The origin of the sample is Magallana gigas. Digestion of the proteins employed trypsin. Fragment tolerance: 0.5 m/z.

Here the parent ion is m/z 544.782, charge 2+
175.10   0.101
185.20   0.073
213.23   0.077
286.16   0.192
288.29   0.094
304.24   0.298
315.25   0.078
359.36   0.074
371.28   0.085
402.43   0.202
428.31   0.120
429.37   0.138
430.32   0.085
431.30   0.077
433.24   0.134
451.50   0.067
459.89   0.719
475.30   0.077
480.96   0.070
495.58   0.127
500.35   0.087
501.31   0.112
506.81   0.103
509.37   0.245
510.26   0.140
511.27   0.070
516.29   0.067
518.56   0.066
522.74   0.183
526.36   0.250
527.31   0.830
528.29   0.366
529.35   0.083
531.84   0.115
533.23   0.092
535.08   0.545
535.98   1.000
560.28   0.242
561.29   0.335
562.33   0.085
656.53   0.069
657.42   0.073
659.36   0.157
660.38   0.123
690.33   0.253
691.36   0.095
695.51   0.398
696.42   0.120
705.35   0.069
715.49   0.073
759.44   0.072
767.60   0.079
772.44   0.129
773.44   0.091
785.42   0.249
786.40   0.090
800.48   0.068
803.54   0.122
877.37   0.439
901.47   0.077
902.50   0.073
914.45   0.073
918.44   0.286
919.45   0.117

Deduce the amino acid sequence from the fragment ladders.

The 2+ precursor ion, m/z 544.782, has neutral mass 1087.549 Da.

Series: y; read from: C-terminus; start: water plus a proton (19.018):
y1 175.10: +156.08 = R
y2 304.24: +129.14 = E
y3 433.24: +129.00 = E
y4 561.29: +128.05 = K/Q
y5 690.33: +129.04 = E
y6 803.54: +113.21 = L/I
y7 918.44: +114.90 = D
From the last y ion up to MH+: 170.12 = a gap (could be A + V, or G + L/I, in either order)

b ladder, read from the N-terminal end, beginning with a proton (1.007):
b ion 286.16: +285.15 = a gap (could be E + R, or V + W, in either order)
b ion 785.42: +499.26 = a gap (residues unknown)
b ion 914.45: +129.03 = E
From the end of the b ladder to the whole peptide (MH+, less water): 156.10 = R

That gives [170.12 Da]DLE(K/Q)EER; these steps do not settle the rest. L = Leu or Ile.

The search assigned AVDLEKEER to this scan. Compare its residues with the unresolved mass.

Gap 170.12 -> AV (170.106)
The peptide's calculated mass is 1087.551 Da.

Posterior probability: 99%
Fragment matches: {"175.10": "y1", "286.16": "b3", "304.24": "y2", "371.28": "a4", "402.43": "y6^2", "433.24": "y3", "459.89": "y7^2", "509.37": "y8^2", "535.98": "parent-18^2", "561.29": "y4", "562.33": "y4 iso1", "690.33": "y5", "691.36": "y5 iso1", "785.42": "b7", "803.54": "y6", "901.47": "y7-17", "914.45": "b8", "918.44": "y7", "919.45": "y7 iso1"}